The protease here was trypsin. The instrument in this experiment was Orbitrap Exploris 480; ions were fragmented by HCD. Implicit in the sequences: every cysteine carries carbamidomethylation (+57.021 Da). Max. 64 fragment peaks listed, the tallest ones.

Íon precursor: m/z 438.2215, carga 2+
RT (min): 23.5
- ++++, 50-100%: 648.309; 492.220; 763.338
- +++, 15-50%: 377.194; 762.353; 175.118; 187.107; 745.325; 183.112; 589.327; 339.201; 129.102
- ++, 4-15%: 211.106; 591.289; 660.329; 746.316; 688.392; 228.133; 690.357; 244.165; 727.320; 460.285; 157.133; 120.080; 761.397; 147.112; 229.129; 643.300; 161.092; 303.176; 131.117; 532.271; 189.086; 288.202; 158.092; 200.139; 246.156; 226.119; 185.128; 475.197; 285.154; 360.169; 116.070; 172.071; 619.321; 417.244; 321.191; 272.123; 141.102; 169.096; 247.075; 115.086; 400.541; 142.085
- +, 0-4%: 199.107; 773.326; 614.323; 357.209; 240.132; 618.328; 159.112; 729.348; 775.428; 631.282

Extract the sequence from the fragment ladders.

Precursor m/z = 438.2215, charge = 2+, neutral mass = 874.428 Da.

y series | from C-terminus | start H2O + H+ (19.018):
y1 175.118: +156.100 = R
y2 246.156: +71.038 = A
y3 377.194: +131.038 = M
y4 492.220: +115.026 = D
y5 591.289: +99.069 = V
y6 648.309: +57.020 = G
y7 762.353: +114.044 = N
Last y ion to whole peptide (MH+): 113.08 = L/I

b series (read from the N-terminus; start 1.007, a proton):
b2 228.133: +227.126 = maybe A + R, or L/I + N, or Q + V; order not shown
b3 285.154: +57.021 = G

The assignment is LNGVDMAR, and calculation gives its mass as 874.433 Da. Caveat: nothing in these steps tells L from I.

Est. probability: 99%
Fragment assignments:
158.092 y1-NH3
172.071 internal NG
175.118 y1
200.139 a2
211.106 b2-NH3
228.133 b2
229.129 y2-NH3
246.156 y2
247.075 internal DM
272.123 internal GVD
285.154 b3
360.169 y3-NH3
377.194 y3
475.197 y4-NH3
492.220 y4
591.289 y5
631.282 y6-NH3
648.309 y6
745.325 y7-NH3
762.353 y7